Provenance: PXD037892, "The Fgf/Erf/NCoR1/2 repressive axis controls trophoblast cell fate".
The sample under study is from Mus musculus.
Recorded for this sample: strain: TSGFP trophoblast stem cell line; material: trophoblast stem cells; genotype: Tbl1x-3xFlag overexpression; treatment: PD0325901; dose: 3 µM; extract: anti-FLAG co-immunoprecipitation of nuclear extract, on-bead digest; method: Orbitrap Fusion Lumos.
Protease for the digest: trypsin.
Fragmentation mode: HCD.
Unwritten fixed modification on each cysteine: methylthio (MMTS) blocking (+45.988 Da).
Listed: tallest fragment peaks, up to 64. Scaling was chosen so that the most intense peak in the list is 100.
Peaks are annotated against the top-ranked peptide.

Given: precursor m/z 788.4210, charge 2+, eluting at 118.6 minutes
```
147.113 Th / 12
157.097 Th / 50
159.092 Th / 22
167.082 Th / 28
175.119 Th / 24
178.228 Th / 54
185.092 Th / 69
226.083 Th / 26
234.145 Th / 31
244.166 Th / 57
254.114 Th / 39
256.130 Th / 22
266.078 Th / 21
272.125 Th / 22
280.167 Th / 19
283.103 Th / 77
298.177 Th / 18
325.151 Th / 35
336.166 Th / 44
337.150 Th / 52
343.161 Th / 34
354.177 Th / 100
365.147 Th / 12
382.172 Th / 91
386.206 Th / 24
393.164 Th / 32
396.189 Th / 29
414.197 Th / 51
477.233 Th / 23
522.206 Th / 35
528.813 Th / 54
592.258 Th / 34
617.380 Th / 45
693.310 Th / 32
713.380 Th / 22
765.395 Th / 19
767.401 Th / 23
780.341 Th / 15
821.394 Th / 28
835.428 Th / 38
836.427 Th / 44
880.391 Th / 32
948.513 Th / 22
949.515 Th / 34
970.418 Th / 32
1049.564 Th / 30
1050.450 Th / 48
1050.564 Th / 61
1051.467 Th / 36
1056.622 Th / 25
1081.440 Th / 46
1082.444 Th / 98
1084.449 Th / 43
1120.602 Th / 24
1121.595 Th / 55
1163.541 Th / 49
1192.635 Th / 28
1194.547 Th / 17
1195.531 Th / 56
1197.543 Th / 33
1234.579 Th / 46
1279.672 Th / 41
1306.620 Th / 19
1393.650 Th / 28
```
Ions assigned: [(157.097, "a2"), (167.082, "b2-H2O"), (175.119, "y1"), (185.092, "b2"), (280.167, "b3-H2O"), (298.177, "b3"), (835.428, "y9"), (948.513, "y10"), (1049.564, "y11"), (1120.602, "y12")]
Rank 1: PSLSAATLASLGGTSSR
Confidence: 90%
Lower-ranked matches: none in contention
Calculated monoisotopic mass: 1574.8264 Da | Intensity explained: 13% | Bond coverage: 7 of 16 | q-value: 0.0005 | Protein's organism: Mus musculus | Measured neutral mass: 1574.827 Da